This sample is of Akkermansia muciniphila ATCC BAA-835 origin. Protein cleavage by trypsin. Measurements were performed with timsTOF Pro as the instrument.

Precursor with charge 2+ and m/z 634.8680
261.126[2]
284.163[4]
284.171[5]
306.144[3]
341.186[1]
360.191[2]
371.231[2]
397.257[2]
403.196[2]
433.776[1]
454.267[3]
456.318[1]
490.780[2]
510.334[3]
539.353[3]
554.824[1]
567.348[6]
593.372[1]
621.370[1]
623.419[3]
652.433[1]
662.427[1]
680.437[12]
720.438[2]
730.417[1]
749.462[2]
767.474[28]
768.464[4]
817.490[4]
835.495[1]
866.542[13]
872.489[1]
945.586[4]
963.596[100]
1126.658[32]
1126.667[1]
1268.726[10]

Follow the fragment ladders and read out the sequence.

The precursor at m/z 634.8680, charge 2+, has a neutral mass of 1267.721 Da.

y series (read from the C-terminus; start 19.018, water plus a proton):
y2 284.171: +265.153 = a gap that may be H + K (this step gives no order)
y3 397.257: +113.086 = L/I
y4 510.334: +113.077 = L/I
y5 623.419: +113.085 = L/I
y6 680.437: +57.018 = G
y7 767.474: +87.037 = S
y8 866.542: +99.068 = V
y9 963.596: +97.054 = P
y10 1126.658: +163.062 = Y
From the last y ion to the whole peptide (MH+): 142.07 = a mass that would fit A + A

b series from the N-terminal end, starting value H+ (1.007):
b 306.144: +305.137 = an unassigned stretch
b 403.196: +97.052 = P
b 872.489: +469.293 = an unassigned stretch
Last b ion to whole peptide (MH+, less water): 378.23 = an unassigned stretch

Putting the steps together: <gap 142.07>YPVSGLLL<gap 265.153>. This is not a full sequence. L is written for L/I.

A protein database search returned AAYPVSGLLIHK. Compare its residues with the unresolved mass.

The gap of 142.07 is AA, calculated 142.074.
The gap of 265.153 is HK, calculated 265.154.
Whole peptide: calculated 1267.729 Da, measured 1267.721.

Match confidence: very high
Explained peaks:
m/z 284.171: y2
m/z 306.144: b3
m/z 360.191: int. YPV
m/z 397.257: y3
m/z 403.196: b4
m/z 433.776: y8++
m/z 454.267: int. PVSGL
m/z 510.334: y4
m/z 554.824: y10-H2O++
m/z 567.348: int. PVSGLL
m/z 623.419: y5
m/z 680.437: y6
m/z 749.462: y7-H2O
m/z 767.474: y7
m/z 866.542: y8
m/z 872.489: b9
m/z 945.586: y9-H2O
m/z 963.596: y9
m/z 1126.658: y10
m/z 1268.726: precursor